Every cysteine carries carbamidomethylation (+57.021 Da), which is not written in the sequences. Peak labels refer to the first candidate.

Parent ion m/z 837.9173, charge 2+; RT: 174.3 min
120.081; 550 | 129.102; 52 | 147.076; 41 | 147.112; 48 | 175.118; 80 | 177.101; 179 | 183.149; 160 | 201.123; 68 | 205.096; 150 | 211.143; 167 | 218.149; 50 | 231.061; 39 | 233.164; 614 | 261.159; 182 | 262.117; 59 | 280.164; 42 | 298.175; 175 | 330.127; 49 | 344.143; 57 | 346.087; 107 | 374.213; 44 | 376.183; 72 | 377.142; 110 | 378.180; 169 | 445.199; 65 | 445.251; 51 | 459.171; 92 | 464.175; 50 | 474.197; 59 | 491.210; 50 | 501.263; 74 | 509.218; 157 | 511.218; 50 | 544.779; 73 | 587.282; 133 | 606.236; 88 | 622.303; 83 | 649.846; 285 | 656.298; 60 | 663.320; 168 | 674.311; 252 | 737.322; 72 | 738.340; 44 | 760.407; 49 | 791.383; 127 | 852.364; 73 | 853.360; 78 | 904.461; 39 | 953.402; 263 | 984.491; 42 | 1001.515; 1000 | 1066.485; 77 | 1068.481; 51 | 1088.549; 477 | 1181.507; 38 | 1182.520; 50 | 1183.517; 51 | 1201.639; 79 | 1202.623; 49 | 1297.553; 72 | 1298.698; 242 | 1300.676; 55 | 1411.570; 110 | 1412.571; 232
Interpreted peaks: 175.118 is y1 | 374.213 is y3 | 445.251 is y4 | 663.320 is y6 | 791.383 is y7 | 904.461 is y8 | 1001.515 is y9 | 501.263 is y9 2+ | 1088.549 is y10 | 544.779 is y10 2+ | 1201.639 is y11 | 1298.698 is y12 | 649.846 is y12 2+ | 205.096 is b2 | 262.117 is b3 | 377.142 is b4 | 474.197 is b5 | 587.282 is b6 | 674.311 is b7 | 984.491 is y9-NH3 | 656.298 is b7-H2O | 177.101 is a2 | 183.149 is int(PL-CO) | 201.123 is int(LS) | 211.143 is int(PL) | 280.164 is int(PLS-H2O) | 298.175 is int(PLS) | 120.081 is immonium F
Plausible peptides: {"GFGDPLSPLQSMAAQR": "99%"}
Modified residues: none; Formula: C72H115N21O23S; Theoretical neutral mass: 1673.8195 Da; Precursor error: +0.3 ppm; Explained intensity: 59%; Cleavages seen: 12 of 15; Organism: Homo sapiens; Neutral mass: 1673.820 Da; Residues whose order the peaks leave open: G1-F2, S11-M12, A14-Q15
Likely co-fragmented peptide: FLDDDITDDIMCAK/2 at m/z 836.37, with 147.112 is y1 | 218.149 is y2 | 261.159 is b2 | 376.183 is b3 | 378.180 is y3 | 491.210 is b4 | 509.218 is y4 | 606.236 is b5 | 622.303 is y5 | 953.402 is y8 | 1066.485 is y9 | 1181.507 is y10 | 1411.570 is y12

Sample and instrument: Sample: Homo sapiens. Sample details: strain: K562; treatment: none (nuclear proteome); extract: nuclear extract, FASP digest; method: label-free, UPS2 spike-in. The fragmentation method was HCD.